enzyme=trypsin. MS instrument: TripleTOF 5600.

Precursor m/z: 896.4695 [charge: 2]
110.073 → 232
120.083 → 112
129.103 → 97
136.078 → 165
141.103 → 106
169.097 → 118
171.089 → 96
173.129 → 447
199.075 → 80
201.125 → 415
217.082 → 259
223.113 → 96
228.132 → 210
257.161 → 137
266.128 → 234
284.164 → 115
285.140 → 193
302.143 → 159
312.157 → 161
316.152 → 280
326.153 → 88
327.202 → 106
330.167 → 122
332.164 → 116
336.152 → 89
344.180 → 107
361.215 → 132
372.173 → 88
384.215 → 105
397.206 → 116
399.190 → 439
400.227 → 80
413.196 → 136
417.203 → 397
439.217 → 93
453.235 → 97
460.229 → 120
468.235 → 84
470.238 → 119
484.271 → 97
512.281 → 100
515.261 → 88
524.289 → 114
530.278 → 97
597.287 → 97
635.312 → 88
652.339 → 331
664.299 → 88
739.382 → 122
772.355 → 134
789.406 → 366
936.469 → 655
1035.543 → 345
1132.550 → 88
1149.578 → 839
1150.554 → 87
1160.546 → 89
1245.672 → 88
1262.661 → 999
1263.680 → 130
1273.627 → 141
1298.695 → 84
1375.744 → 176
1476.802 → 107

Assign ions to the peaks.
361.215 is y3; 524.289 is y4; 652.339 is y5; 789.406 is y6; 936.469 is y7; 1035.543 is y8; 1149.578 is y9; 1262.661 is y10; 1375.744 is y11; 1476.802 is y12; 201.125 is b2; 316.152 is b3; 417.203 is b4; 530.278 is b5; 257.161 is y2-NH3; 635.312 is y5-NH3; 460.229 is y7-NH3^2; 1132.550 is y9-NH3; 399.190 is b4-H2O; 512.281 is b5-H2O; 173.129 is a2; 217.082 is DT internal; 266.128 is HQ internal; 312.157 is IDT-H2O internal; 327.202 is INV internal; 330.167 is IDT internal; 413.196 is FHQ internal; 110.073 is Imm-H; 120.083 is Imm-F; 136.078 is Imm-Y

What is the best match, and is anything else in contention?
SIDTIINVFHQYSVR
Reliability: very strong, 99%

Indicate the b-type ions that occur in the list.
b2, b3, b4 and b5.

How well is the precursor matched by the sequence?
From the calculated m/z, 896.4730, an error of -4.0 ppm follows.

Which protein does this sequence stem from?
Protein S100-A9 (S100A9, P50117), residues 11 to 25.

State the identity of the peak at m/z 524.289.
m/z: 524.289 | Ion: y4 | Description: the last 4 residues (YSVR), charge 1+